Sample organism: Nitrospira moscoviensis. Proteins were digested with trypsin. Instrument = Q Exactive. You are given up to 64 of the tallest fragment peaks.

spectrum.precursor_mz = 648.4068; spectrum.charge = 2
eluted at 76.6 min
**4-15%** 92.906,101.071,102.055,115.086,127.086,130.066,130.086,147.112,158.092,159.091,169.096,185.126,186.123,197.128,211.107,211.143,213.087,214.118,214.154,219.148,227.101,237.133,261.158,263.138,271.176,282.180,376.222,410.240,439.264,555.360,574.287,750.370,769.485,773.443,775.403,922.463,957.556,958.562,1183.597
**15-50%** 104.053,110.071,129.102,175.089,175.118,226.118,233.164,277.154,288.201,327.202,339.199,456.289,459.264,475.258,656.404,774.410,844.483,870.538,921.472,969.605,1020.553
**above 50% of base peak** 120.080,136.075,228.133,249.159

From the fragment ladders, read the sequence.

Converting the precursor at m/z 648.4068 (2+) to neutral mass gives 1294.799 Da.

y series | from C-terminus | start H2O + H+ (19.018):
y1 175.118: +156.100 = R
y2 288.201: +113.083 = L/I
y4 456.289: +168.088 = a gap that may be A + P (this step gives no order)
y5 555.360: +99.071 = V
y6 656.404: +101.044 = T
y7 769.485: +113.081 = L/I
y8 870.538: +101.053 = T
y9 969.605: +99.067 = V
Delta mass, final y ion to intact peptide (MH+): 326.20 = residues left unassigned

b series from the N-terminal end, starting value H+ (1.007):
b2 228.133: +227.126 = a gap that may be A + R, or L/I + N, or Q + V (this step gives no order)
b3 327.202: +99.069 = V

From these steps alone: <gap 227.126>VVTLTV<gap 168.088>LR. L stands for leucine or isoleucine, which have the same mass.

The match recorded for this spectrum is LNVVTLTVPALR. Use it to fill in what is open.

The gap of 227.126 is LN, calculated 227.127.
The gap of 168.088 is PA, calculated 168.090.
Whole peptide: calculated 1294.797 Da, measured 1294.799.

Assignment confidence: probable
Assigned peaks: 158.092 [y1-NH3]; 175.118 [y1]; 211.107 [b2-NH3]; 228.133 [b2]; 271.176 [y2-NH3]; 282.180 [int. PAL]; 288.201 [y2]; 327.202 [b3]; 439.264 [y4-NH3]; 456.289 [y4]; 555.360 [y5]; 656.404 [y6]; 769.485 [y7]; 870.538 [y8]; 969.605 [y9]
Further peaks fit a co-eluting peptide: IYVFSLDGNLR, charge 2, m/z 648.85; its peaks: 277.154 [b2]; 376.222 [b3]; 459.264 [y4]; 774.410 [y7]; 921.472 [y8]; 1183.597 [y10]